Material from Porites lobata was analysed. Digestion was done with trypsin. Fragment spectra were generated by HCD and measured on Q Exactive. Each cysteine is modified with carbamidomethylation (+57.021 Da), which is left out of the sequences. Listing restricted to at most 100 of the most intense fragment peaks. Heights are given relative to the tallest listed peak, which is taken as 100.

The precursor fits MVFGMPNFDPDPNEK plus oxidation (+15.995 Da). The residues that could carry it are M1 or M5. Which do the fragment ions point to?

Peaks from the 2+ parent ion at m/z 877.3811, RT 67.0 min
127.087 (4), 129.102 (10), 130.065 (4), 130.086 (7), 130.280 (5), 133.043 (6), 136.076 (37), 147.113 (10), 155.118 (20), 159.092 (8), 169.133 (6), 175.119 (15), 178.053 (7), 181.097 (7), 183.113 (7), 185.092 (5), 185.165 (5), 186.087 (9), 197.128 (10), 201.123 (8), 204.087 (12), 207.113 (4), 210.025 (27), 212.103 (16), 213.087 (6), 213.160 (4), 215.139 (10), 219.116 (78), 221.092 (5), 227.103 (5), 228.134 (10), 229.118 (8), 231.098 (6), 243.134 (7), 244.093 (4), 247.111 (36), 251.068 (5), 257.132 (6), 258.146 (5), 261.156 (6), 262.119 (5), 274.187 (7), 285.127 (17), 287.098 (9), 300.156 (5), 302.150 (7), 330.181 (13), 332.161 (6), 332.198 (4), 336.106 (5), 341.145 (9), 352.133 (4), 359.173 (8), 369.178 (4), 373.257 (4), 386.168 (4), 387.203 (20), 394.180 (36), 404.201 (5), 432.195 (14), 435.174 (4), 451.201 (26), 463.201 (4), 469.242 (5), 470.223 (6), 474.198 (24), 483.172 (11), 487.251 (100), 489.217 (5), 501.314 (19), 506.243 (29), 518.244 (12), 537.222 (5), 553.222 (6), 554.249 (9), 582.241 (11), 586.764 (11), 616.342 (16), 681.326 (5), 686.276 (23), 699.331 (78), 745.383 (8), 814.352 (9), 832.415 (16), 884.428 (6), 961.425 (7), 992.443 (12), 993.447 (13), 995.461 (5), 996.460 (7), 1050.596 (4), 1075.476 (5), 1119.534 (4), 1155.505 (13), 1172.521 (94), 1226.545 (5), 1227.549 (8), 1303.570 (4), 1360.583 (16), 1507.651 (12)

Modified at M1: M[+15.9949]VFGMPNFDPDPNEK. b2 at 247.111, b3 at 394.180 and b4 at 451.201 can be matched with the modification on M1, but not with it on M5.

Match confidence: 99%
Labelled peaks: 147.113 y1, 487.251 y4, 699.331 y6, 814.352 y7, 961.425 y8, 1075.476 y9, 1172.521 y10, 586.764 y10^2, 1303.570 y11, 1360.583 y12, 1507.651 y13, 247.111 b2, 394.180 b3, 451.201 b4, 582.241 b5, 129.102 y1-H2O, 130.086 y1-NH3, 258.146 y2-H2O, 469.242 y4-H2O, 470.223 y4-NH3, 681.326 y6-H2O, 1155.505 y10-NH3, 183.113 b2-CH4SO, 330.181 b3-CH4SO, 387.203 b4-CH4SO, 518.244 b5-CH4SO, 219.116 a2, 554.249 a5, 185.092 internal DP-CO, 212.103 internal PN, 213.087 internal DP, 244.093 internal NE, 262.119 internal NF, 341.145 internal PNE, 359.173 internal PNF, 474.198 internal PNFD, 553.222 internal PDPNE, 686.276 internal PNFDPD